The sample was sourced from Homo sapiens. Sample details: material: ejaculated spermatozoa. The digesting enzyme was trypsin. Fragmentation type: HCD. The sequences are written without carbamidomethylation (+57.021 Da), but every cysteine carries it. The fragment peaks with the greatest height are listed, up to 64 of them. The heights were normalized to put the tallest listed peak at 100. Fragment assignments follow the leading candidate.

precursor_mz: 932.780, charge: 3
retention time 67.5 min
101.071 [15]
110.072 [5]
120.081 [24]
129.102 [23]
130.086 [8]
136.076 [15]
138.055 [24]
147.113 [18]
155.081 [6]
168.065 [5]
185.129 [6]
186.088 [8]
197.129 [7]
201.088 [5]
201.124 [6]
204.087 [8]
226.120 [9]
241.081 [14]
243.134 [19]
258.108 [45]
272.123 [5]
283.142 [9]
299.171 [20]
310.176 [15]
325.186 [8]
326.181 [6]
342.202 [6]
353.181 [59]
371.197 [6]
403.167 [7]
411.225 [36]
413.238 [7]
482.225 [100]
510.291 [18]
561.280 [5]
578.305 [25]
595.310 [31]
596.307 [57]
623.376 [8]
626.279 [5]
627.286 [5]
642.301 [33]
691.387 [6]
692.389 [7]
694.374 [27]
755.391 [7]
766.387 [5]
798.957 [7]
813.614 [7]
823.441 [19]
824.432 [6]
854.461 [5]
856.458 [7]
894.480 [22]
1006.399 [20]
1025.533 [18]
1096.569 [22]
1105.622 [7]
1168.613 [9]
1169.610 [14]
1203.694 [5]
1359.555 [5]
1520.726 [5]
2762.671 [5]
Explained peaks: y1 at 147.113, y2 at 310.176, y3 at 411.225, y4 at 510.291, y5 at 623.376, y8 at 894.480, y9 at 1025.533, y10 at 1096.569, b2 at 186.088, b3 at 299.171, b9 at 1006.399, b14 at 1359.555, y1-18 at 129.102, y1-17 at 130.086, int PGA at 226.120, int AEA at 272.123, int PGAG at 283.142, int VPGA at 325.186, int IEV at 342.202, int AMAE at 403.167, int AIEV at 413.238, imm. Y at 136.076
Peptide call: NAIEDGCM[+15.9949]VPGAGAIEVAMAEALVTYK, secure
Elemental formula: C119H194N30O41S3
Calculated mass: 2795.3180 Da
Intensity explained: 31%
Protein's organism: Homo sapiens
Precursor neutral mass: 2795.318 Da
Order taken from the database: N1-A2, E4-V9, P10-A14, I15-V17, A20-A22